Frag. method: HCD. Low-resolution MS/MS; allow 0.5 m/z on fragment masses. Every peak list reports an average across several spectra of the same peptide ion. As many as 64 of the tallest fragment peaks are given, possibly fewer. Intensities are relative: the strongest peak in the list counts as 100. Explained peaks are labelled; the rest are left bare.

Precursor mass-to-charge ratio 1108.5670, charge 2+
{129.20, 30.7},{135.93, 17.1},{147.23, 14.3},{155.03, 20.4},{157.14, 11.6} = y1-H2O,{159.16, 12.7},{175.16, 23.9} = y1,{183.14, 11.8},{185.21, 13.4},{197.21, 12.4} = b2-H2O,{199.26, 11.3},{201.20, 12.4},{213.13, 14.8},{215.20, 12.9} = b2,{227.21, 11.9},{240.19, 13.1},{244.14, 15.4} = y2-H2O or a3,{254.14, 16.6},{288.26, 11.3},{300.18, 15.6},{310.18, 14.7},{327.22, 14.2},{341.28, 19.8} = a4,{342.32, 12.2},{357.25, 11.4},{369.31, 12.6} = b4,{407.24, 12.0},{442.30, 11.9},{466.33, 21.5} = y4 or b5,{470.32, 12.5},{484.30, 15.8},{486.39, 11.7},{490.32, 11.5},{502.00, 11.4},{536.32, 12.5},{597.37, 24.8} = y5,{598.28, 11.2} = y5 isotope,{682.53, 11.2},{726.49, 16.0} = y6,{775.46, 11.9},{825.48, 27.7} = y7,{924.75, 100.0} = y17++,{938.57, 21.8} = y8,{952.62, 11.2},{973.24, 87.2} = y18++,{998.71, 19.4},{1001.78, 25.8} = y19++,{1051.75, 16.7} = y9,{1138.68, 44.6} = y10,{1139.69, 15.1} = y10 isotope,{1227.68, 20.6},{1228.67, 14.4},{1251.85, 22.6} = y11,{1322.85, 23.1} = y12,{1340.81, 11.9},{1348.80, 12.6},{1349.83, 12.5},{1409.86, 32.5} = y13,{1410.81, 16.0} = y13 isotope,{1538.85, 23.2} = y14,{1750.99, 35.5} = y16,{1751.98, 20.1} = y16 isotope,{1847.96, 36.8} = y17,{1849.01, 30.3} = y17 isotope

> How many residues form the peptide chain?
Peptide length = 21 residues.

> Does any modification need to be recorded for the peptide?
No, there is none to report.

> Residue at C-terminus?
That is arginine (R).

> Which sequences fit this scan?
LTGPPPDESAISLIVEMGFSR (confidence 0.99)

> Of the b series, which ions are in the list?
b2 and b4.

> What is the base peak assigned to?
The peak at m/z 924.75 is assigned to y17++, which represents the last 17 residues (PPDESAISLIVEMGFSR), charge 2+.

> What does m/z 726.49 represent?
The peak at m/z 726.49 is y6: the last 6 residues (EMGFSR), charge 1+.

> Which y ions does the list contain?
y1, y5, y6, y7, y8, y9, y10, y11, y12, y13, y14, y16, y17, y18 and y19.